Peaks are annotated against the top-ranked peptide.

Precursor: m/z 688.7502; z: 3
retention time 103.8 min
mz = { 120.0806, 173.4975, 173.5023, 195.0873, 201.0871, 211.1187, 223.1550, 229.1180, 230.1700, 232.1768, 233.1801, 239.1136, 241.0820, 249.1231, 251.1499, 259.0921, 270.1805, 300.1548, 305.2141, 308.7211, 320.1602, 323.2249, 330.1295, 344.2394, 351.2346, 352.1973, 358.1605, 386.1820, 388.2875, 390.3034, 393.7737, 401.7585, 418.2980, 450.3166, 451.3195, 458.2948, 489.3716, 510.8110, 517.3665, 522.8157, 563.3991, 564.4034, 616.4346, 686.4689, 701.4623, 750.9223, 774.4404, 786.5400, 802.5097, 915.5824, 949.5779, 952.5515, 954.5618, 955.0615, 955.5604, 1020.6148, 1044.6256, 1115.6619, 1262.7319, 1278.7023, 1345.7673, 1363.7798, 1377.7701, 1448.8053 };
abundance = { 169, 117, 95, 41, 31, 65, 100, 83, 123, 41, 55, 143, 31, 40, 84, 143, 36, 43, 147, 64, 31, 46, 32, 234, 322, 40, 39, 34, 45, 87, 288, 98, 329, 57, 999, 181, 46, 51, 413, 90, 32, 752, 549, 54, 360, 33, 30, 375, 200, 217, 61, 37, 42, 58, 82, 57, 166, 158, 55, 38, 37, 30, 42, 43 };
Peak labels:
* 451.3195 = y_1
* 564.4034 = y_2
* 701.4623 = y_3
* 351.2346 = y_3^2
* 802.5097 = y_4
* 401.7585 = y_4^2
* 949.5779 = y_5
* 1020.6148 = y_6
* 510.8110 = y_6^2
* 1278.7023 = y_8
* 1377.7701 = y_9
* 1448.8053 = y_10
* 774.4404 = y_11^2
* 418.2980 = b_1
* 517.3665 = b_2
* 616.4346 = b_3
* 786.5400 = b_5
* 915.5824 = b_6
* 1044.6256 = b_7
* 1115.6619 = b_8
* 1262.7319 = b_9
* 1363.7798 = b_10
* 750.9223 = b_11^2
* 1345.7673 = b_10-H2O
* 390.3034 = a_1
* 489.3716 = a_2
* 201.0871 = internal-EA
* 211.1187 = internal-TH-CO
* 223.1550 = internal-HI-CO
* 229.1180 = internal-VE
* 239.1136 = internal-TH
* 241.0820 = internal-EE-H2O
* 249.1231 = internal-FT
* 251.1499 = internal-HI
* 259.0921 = internal-EE
* 270.1805 = internal-VVA
* 300.1548 = internal-AVE
* 320.1602 = internal-AFT
* 330.1295 = internal-EEA
* 352.1973 = internal-THI
* 358.1605 = internal-VEE
* 386.1820 = internal-FTH
* 120.0806 = imm(F)
* 305.2141 = cleaved tag
Hits: {"(tmtpro)-LVVAVEEAFTHIK(tmtpro)": 0.99}
Theoretical neutral mass: 2063.2276 Da | Precursor mass error: +0.6 ppm | Bonds covered: 12 of 12 | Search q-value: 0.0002 | Protein match: Vang-like protein 2 (Vangl2, P84889) | Measured neutral mass: 2063.229 Da

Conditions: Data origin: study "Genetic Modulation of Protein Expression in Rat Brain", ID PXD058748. Sample organism: Rattus norvegicus. Sample conditions: material: whole brain. Enzyme: trypsin. The measurements used Orbitrap Fusion as the mass spectrometer and HCD for fragmentation.